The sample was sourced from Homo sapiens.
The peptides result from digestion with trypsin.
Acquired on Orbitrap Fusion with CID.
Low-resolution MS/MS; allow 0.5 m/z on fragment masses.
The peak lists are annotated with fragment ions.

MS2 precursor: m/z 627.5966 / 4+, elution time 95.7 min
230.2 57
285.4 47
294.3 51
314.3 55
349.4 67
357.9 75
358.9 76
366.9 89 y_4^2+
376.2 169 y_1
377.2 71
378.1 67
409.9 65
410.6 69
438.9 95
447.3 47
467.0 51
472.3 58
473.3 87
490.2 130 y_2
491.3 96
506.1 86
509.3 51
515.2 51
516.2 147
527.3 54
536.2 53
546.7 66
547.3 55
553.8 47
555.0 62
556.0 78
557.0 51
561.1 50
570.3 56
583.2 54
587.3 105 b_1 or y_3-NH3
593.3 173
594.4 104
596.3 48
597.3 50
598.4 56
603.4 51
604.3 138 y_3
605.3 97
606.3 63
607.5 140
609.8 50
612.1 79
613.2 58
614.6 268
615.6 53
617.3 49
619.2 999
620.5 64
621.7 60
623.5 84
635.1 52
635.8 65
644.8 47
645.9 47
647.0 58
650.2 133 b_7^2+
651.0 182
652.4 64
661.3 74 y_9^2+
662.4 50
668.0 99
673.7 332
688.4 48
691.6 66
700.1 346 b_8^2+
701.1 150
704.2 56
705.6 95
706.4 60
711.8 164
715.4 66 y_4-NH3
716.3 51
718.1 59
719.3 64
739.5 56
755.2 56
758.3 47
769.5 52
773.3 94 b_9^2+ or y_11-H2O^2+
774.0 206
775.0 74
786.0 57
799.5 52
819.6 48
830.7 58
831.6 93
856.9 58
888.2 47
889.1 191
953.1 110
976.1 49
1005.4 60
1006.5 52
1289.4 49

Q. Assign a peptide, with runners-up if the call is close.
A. [+229.1629]-K[+229.1629]LEDEILVM[+15.9949]DDQNNK[+229.1629] (99%)

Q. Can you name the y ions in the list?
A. y1, y2, y3, y4 and y9.

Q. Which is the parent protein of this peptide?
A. Myosin-11 (MYH11, P35749), residues 982 to 996.